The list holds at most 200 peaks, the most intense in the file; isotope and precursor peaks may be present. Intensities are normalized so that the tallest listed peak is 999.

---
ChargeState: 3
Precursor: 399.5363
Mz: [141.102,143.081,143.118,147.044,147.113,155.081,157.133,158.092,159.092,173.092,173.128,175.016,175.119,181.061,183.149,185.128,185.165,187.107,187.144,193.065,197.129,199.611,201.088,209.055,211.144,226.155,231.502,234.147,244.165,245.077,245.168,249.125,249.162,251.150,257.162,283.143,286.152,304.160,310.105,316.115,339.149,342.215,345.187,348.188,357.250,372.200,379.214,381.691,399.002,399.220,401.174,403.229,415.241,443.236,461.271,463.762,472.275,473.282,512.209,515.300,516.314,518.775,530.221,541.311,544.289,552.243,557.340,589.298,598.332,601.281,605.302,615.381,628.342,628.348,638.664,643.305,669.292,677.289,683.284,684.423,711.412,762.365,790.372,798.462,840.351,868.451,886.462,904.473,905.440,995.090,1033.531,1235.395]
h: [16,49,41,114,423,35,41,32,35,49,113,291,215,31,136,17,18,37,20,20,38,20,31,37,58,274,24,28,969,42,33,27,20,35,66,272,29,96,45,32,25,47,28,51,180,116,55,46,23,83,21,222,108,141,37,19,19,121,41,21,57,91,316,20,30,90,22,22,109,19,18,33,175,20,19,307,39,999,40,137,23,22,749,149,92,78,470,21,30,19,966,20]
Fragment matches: y1 (147.113), y2-H2O (226.155), y2 (244.165), y2 iso1 (245.168), a2 (283.143), y3 (357.250), y6(2+) (379.214), internal-RED (401.174), y4 (472.275), internal-ERED (530.221), b6 (840.351), y7-H2O (868.451), y7 (886.462), y8 (1033.531)
Proposed sequence: YFEREDLPK, confident, 99%
Molecular formula: C55H81N13O17
Calculated mass: 1195.5873 Da
Precursor error: -0.2 ppm
Intensity explained: 40%
Cleavages seen: 7 of 8
Organism: Caenorhabditis elegans
Stretches of unproven order: R4-E5

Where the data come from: The sample was sourced from Caenorhabditis elegans. Recorded for this sample: material: whole worm lysate, RNA bait pulldown; time: gravid adult; medium: NGM plates with E. coli HB101. Digestion was done with trypsin. The mass spectrometer used for acquisition was Q Exactive. Fragments with a clear isotope pattern were recalculated as singly charged ions.